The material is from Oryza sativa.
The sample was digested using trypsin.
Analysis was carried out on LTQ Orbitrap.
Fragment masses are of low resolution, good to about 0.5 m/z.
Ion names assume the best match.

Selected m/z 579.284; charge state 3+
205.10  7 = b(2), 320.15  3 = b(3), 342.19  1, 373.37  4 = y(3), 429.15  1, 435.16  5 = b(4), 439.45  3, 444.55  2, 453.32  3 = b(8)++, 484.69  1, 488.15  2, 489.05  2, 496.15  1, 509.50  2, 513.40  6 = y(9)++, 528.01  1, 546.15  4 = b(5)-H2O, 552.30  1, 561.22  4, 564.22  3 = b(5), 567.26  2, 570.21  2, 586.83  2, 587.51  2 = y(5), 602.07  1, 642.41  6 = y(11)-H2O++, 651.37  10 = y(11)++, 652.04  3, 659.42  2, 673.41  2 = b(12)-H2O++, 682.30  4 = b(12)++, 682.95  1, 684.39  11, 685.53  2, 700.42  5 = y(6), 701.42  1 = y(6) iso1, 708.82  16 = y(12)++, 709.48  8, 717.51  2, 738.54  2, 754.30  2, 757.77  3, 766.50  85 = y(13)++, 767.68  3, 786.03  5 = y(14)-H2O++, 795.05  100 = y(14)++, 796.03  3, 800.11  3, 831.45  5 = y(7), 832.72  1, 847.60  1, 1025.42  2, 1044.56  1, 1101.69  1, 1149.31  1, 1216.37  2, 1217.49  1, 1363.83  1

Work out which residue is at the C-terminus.
The residue is lysine (K).

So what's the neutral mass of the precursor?
The m/z less the proton mass (1.00728), all multiplied by 3, is 1734.830 Da.

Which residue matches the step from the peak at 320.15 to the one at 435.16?
The difference is 115.01, which corresponds to aspartate (D), residue mass 115.03.

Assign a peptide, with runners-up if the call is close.
* FGDDEFGHMLVDILK, probability 0.99